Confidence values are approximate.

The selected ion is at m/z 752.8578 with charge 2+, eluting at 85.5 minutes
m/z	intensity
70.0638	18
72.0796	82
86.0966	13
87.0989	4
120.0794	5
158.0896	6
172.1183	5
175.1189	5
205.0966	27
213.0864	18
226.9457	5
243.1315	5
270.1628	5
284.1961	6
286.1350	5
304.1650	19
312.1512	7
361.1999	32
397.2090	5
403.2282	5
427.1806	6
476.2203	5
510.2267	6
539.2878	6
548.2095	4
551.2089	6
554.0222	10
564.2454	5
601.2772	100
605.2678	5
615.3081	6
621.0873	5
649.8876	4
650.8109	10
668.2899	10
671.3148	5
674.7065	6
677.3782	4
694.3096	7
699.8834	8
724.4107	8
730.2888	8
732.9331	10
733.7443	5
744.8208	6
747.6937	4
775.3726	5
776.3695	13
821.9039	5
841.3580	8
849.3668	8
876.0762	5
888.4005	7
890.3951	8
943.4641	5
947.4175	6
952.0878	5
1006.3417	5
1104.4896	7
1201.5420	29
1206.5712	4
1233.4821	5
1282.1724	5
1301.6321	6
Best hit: FGVPDVDGLEDWR - 0.99
Calculated mass: 1503.6994 Da
Intensity explained: 61%
Bonds covered: 9 of 12
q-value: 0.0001
From protein: Arylsulfatase (aslA, I3R4Y1)
Position in protein: 209-221
Annotation: 70.0638 Imm-P, 72.0796 Imm-V, 86.0966 Imm-L/I, 120.0794 Imm-F, 158.0896 y1-NH3, 175.1189 y1, 205.0966 b2, 213.0864 int PD, 243.1315 int LE, 304.1650 b3, 361.1999 y2, 427.1806 int PDVD, 476.2203 y3, 601.2772 y10²⁺, 605.2678 y4, 615.3081 b6, 650.8109 y11²⁺, 775.3726 y6, 890.3951 y7, 1104.4896 y9, 1201.5420 y10

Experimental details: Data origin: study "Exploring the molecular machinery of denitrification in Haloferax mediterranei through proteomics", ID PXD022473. Organism of origin: Haloferax mediterranei ATCC 33500. Sample details: strain: R-4 (ATCC 33500); material: membrane fraction (detergent micelles); genotype: wild type; treatment: anaerobic with 50 mM nitrate (denitrifying); time: 6 days anaerobic incubation; medium: 20% salt water with 0.5% yeast extract; extract: Triton X-100 solubilised membrane proteins; method: reversed-phase peptide LC, positive ESI QTOF, Auto MS/MS. Enzyme used for proteolysis: trypsin. Fragmentation by CID.